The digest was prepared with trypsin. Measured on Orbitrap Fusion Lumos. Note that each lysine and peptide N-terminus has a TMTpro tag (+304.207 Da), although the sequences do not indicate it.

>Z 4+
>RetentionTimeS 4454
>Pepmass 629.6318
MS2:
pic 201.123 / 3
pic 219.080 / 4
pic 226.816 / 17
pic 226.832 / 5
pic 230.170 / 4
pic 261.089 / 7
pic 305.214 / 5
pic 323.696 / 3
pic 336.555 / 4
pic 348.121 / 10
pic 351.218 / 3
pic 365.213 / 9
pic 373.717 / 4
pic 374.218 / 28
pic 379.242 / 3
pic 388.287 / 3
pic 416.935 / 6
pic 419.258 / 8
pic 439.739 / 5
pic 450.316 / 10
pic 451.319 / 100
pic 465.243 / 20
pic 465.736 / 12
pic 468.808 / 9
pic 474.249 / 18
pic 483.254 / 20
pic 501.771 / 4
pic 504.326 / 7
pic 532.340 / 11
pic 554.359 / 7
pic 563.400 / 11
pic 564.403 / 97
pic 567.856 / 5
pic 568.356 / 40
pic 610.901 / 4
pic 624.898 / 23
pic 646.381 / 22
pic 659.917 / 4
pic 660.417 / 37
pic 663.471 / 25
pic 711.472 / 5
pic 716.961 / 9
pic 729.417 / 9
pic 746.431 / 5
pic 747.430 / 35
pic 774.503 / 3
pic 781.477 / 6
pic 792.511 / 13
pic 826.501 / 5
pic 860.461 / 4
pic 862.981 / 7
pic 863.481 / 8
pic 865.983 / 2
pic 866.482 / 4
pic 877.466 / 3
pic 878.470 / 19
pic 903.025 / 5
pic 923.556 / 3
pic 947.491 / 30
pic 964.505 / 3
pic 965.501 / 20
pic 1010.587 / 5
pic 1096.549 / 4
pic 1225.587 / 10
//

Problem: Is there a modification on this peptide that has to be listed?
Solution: No, none to report.

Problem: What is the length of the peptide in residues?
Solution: Residue count: 14.

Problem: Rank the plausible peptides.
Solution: KAQAQIALEQDFIK (confidence 99%)

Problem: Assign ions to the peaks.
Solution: 305.214 cleaved tag; 451.319 y_1; 468.808 b_3 2+; 504.326 b_4 2+; 564.403 y_2; 568.356 b_5 2+; 624.898 b_6 2+; 660.417 b_7 2+; 711.472 y_3; 716.961 b_8 2+; 781.477 b_9 2+; 826.501 y_4; 903.025 b_11 2+
Probable co-eluting peptide: NLNTMSMEVIK/3 at m/z 630.02, with 532.340 b_2; 646.381 b_3; 663.471 y_3; 747.430 b_4; 792.511 y_4; 878.470 b_5; 923.556 y_5; 965.501 b_6; 1010.587 y_6; 1096.549 b_7; 1225.587 b_8